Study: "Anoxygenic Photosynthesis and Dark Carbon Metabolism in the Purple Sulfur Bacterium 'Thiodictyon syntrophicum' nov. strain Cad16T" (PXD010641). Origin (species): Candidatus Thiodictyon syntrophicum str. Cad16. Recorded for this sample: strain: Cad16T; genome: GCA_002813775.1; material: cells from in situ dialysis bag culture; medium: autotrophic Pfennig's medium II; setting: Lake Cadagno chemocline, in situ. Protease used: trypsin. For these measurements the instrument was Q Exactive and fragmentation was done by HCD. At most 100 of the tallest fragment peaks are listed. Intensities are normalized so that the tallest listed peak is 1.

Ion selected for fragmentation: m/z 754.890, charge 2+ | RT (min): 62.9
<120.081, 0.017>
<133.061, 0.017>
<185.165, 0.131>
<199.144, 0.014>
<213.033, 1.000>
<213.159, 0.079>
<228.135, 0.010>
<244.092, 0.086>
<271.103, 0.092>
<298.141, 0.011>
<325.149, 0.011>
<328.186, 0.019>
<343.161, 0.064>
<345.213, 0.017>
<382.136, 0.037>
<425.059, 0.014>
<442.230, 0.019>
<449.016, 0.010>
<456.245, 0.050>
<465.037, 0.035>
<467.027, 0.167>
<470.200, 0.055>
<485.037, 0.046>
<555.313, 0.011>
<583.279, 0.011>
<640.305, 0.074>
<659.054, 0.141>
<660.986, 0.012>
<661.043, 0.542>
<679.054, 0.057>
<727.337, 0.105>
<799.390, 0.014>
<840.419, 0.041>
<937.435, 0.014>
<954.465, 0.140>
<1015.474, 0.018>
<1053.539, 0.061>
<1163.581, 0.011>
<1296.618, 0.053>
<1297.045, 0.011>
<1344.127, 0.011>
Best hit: LVDQVNLSGLAQHD, probability 99%
Modified residues: none | Chemical formula: C64H105N19O23 | Monoisotopic mass: 1507.7631 Da | Bond coverage: 10 of 13 | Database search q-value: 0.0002 | Protein match: Aminotransferase class V (THSYN_09070, A0A2K8U6Q1) | Residues: 497-510 | Protein's organism: Candidatus Thiodictyon | Neutral mass: 1507.765 Da | Residues whose order the peaks leave open: L1-V2, A11-Q12, H13-D14
Assignments:
185.165 a2
213.159 b2
271.103 y2
328.186 b3
343.161 int. VDQ
382.136 y3-NH3
442.230 int. VDQV
456.245 b4
470.200 y4
555.313 b5
583.279 y5
640.305 y6
727.337 y7
840.419 y8
937.435 y9-NH3
954.465 y9
1053.539 y10
1163.581 y11-H2O
1296.618 y12